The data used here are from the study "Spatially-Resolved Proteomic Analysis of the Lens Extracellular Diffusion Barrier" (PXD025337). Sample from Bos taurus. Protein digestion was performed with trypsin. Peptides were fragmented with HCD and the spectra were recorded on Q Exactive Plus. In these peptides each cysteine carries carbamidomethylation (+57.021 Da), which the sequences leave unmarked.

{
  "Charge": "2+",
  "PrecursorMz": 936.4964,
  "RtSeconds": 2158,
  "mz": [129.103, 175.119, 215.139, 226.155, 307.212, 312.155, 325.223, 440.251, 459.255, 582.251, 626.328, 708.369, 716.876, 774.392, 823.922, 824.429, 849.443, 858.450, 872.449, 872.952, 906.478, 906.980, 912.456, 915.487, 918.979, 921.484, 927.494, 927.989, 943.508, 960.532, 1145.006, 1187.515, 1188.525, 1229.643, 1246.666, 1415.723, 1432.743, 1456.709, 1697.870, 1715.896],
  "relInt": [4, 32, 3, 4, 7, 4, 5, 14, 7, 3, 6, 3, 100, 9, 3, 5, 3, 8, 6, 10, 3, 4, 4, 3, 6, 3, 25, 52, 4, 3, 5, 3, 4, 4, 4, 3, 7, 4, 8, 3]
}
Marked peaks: y1 at 175.119, y8 at 960.532, y12 at 1246.666, y13 at 1432.743, y13++ at 716.876, y14++ at 774.392, y15++ at 823.922, y16++ at 872.449, b2 at 226.155, b3 at 325.223, b4 at 440.251, b5 at 626.328, b9 at 912.456, b16 at 1697.870, b16++ at 849.443, y8-NH3 at 943.508, y12-NH3 at 1229.643, y13-NH3 at 1415.723, y13-NH3++ at 708.369, b3-H2O at 307.212, prec-H2O++ at 927.494, prec-NH3++ at 927.989, PVD internal at 312.155, y15++ M+1 at 824.429, y16++ M+1 at 872.952
Proposed peptide: KPVDWGAASPAVQSFRR
Conf.: probable
Modifications: none
Molecular formula: C84H130N26O23
Mass error: -1.1 ppm
Backbone bonds with an ion: 7 of 16
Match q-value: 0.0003
Organism: Bos taurus
Observed mass: 1870.978 Da